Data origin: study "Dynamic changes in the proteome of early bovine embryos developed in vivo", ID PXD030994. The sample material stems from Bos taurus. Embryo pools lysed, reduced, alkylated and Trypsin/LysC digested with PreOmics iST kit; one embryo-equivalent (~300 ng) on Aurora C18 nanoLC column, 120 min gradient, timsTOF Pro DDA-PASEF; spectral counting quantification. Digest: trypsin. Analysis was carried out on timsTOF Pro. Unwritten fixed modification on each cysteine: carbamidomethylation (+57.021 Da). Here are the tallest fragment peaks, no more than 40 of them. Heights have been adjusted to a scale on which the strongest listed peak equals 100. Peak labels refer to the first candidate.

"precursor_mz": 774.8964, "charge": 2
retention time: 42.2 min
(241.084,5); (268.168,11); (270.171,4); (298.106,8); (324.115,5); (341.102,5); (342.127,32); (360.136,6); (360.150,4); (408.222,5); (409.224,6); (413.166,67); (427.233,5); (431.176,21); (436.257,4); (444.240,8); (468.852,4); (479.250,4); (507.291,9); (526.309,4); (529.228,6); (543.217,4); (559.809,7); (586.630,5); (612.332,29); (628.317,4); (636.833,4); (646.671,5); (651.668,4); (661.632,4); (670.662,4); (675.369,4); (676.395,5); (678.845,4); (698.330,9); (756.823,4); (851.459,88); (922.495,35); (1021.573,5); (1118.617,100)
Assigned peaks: 444.24 y4 | 612.33 y6 +PA | 851.46 y9 +PAA | 922.50 y10 +A | 1021.57 y11 +V | 1118.62 y12 +P | 559.81 y12++ | 360.14 b3 +[Acetyl]-SET | 431.18 b4 +A | 698.33 b7 +PVA | 241.08 b2-H2O | 342.13 b3-H2O | 413.17 b4-H2O | 408.22 int(PAAPA) | 436.26 int(PVAPA) | 507.29 int(PVAPAA)
Possible peptides:
* [Acetyl]-SETAPVAPAAPAPAEK, 0.90
PTMs: acetylation on the N-terminus
Calculated mass: 1547.7831 Da
Bonds covered: 7 of 15
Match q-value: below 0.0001
Protein: Histone H1.3 (H1-3, A7MAZ5)
Species: Bos taurus
Observed mass: 1547.778 Da